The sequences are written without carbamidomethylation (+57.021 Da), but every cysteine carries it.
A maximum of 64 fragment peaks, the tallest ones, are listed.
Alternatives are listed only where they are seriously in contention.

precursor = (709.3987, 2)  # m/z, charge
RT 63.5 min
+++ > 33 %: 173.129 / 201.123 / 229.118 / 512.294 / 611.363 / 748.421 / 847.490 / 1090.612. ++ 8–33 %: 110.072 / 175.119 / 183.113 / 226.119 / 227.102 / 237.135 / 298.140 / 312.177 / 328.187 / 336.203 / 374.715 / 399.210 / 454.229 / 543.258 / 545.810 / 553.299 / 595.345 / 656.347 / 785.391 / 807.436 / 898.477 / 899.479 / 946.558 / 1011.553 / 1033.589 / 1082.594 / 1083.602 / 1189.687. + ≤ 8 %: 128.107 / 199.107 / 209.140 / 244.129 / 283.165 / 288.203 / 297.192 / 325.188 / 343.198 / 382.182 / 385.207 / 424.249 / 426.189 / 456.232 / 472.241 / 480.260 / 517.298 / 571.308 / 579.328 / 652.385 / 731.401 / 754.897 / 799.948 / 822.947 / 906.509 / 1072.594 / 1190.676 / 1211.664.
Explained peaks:
y1: 175.119
y2: 312.177
y3: 399.210
y4: 512.294
y5: 611.363
y6: 748.421
y6++: 374.715
y7: 847.490
y7++: 424.249
y8: 946.558
y9: 1033.589
y9++: 517.298
y10: 1090.612
y10++: 545.810
y11: 1189.687
y11++: 595.345
b2: 229.118
b3: 328.187
b4: 385.207
b5: 472.241
b6: 571.308
b8: 807.436
b9: 906.509
y3-NH3: 382.182
y6-NH3: 731.401
y10-H2O: 1072.594
b5-H2O: 454.229
b6-H2O: 553.299
a2: 201.123
internal VH-CO: 209.140
internal VGS-H2O: 226.119
internal VH: 237.135
internal VGS: 244.129
internal VVH: 336.203
internal VGSV: 343.198
Imm-H: 110.072
Best hit: DLVGSVVHVLSHR
Confidence: 99%
Formula: C62H104N20O18
Monoisotopic mass: 1416.7837 Da
Precursor error: -0.6 ppm
Source protein: MTOR-associated protein MEAK7 (MEAK7, Q6P9B6)
Order not fixed by the main ion series: D1-L2
Likely interfering peptide: SILDADPEAQALLEISGHSR (3+), giving y4 456.232, y6 656.347, y7 785.391, y8 898.477, y9 1011.553, y10 1082.594

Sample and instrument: The sample originates from Homo sapiens. Fragmentation technique: HCD.